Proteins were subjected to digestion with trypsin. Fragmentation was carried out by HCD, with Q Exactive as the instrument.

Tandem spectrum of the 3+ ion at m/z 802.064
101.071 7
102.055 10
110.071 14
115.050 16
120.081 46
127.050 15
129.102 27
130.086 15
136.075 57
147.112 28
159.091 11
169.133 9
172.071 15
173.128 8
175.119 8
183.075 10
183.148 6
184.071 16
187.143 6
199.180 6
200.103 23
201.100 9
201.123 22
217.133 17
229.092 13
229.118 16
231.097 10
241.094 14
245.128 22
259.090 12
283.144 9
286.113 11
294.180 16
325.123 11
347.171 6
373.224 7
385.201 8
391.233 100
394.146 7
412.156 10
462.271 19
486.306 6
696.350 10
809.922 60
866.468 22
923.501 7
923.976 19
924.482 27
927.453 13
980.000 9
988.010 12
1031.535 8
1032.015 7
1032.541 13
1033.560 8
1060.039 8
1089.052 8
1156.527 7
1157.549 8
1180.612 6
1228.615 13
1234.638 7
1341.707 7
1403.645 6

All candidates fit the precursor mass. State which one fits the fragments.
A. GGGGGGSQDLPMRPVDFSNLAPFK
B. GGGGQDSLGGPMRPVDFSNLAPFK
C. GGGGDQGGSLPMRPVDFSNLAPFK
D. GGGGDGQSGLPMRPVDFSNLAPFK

Answer: A, GGGGGGSQDLPMRPVDFSNLAPFK. b and y ions matched: 16 for A, 10 for B, 11 for C and 11 for D.

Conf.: 0.99
Marked peaks: 101.07 -> immonium Q, 115.05 -> b2, 120.08 -> immonium F, 129.10 -> y1-H2O, 130.09 -> y1-NH3, 147.11 -> y1, 172.07 -> b3, 201.10 -> a4, 201.12 -> DL-CO internal, 217.13 -> PF-CO internal, 229.09 -> b4, 229.12 -> DL internal, 245.13 -> PF internal, 286.11 -> b5, 294.18 -> y2, 325.12 -> b6-H2O, 373.22 -> y3-H2O, 385.20 -> PMR internal, 391.23 -> y3, 412.16 -> b7-H2O, 462.27 -> y4, 696.35 -> PMRPVD internal, 809.92 -> y14++, 866.47 -> y15++, 923.50 -> y8, 923.98 -> y16++, 924.48 -> y16++ isotope, 988.01 -> y17++, 1031.54 -> y18++, 1060.04 -> y19++, 1234.64 -> y11